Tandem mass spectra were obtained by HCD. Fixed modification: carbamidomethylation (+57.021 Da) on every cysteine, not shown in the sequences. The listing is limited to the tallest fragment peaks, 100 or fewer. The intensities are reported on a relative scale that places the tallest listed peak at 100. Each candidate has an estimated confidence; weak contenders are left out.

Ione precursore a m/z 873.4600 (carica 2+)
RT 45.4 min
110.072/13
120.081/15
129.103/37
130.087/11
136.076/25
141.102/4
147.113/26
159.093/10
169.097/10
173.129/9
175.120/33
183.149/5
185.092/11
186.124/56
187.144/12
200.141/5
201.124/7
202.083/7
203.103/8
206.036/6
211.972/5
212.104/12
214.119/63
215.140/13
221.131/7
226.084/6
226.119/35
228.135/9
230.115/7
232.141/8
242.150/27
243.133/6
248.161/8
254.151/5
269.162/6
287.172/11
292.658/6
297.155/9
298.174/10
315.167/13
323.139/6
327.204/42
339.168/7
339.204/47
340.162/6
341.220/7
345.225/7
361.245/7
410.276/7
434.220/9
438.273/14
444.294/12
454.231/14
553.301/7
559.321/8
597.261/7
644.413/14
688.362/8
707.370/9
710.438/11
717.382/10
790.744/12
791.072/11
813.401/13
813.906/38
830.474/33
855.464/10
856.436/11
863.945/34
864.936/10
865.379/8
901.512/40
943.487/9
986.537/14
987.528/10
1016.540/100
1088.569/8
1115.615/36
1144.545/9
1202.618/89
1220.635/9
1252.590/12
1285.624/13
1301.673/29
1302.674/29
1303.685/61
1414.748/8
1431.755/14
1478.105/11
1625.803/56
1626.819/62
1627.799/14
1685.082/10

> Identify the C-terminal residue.
Arginine, written R.

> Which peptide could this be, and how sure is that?
GGSIQTSVN(deam)ALSADVLGR
ID confidence: 0.99

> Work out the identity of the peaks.
y1+: 175.120
b3+: 202.083
y2+: 232.141
a4+: 287.172
b4-H2O+: 297.155
b4+: 315.167
y3+: 345.225
y4+: 444.294
y5+: 559.321
y14-H2O++: 707.370
y8+: 830.474
prec-NH3++: 864.936
y9+: 901.512
y10+: 1016.540
y11+: 1115.615
y13+: 1303.685
y14+: 1431.755

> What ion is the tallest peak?
m/z 1016.540 is identified as y10+, representing the last 10 residues (NALSADVLGR), charge 1+.

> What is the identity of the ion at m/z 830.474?
At m/z 830.474 the ion is y8+, which denotes the last 8 residues (LSADVLGR), charge 1+.

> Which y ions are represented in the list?
y1, y2, y3, y4, y5, y8, y9, y10, y11, y13 and y14.